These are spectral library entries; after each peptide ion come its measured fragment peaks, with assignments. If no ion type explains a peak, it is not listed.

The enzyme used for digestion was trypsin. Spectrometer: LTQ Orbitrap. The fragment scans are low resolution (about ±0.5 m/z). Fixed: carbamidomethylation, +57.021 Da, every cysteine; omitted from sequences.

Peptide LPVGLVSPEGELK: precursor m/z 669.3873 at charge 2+
260.21 (rel. 0.134) = y2
367.19 (rel. 0.246) = b4
446.48 (rel. 0.093) = y4
480.47 (rel. 0.199) = b5
564.42 (rel. 0.081) = y11++
579.40 (rel. 0.290) = b6
580.47 (rel. 0.049) = b6 isotope
612.99 (rel. 0.351) = y12++
648.44 (rel. 0.097) = b7-H2O
745.60 (rel. 0.086) = b8-H2O
759.47 (rel. 1.000) = y7
760.46 (rel. 0.041) = y7 isotope
858.56 (rel. 0.648) = y8
859.68 (rel. 0.109) = y8 isotope
892.74 (rel. 0.081) = b9
971.47 (rel. 0.130) = y9
1028.64 (rel. 0.512) = y10
1078.49 (rel. 0.283) = b11
1127.76 (rel. 0.185) = y11
1191.59 (rel. 0.156) = b12
Confidence in the match: confident

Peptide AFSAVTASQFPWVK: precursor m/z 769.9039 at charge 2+
529.53 (rel. 0.568) = y4
648.23 (rel. 0.053) = b7
676.46 (rel. 0.341) = y5
734.30 (rel. 0.091) = y13++
761.06 (rel. 1.000) = precursor-H2O++
863.38 (rel. 0.224) = b9
891.36 (rel. 0.094) = y7
962.57 (rel. 0.070) = y8
1010.50 (rel. 0.662) = b10
1046.56 (rel. 0.034) = y9-NH3
1063.63 (rel. 0.067) = y9
1375.70 (rel. 0.059) = b13-NH3
1392.61 (rel. 0.425) = b13
1393.79 (rel. 0.108) = b13 isotope
Confidence in the match: confident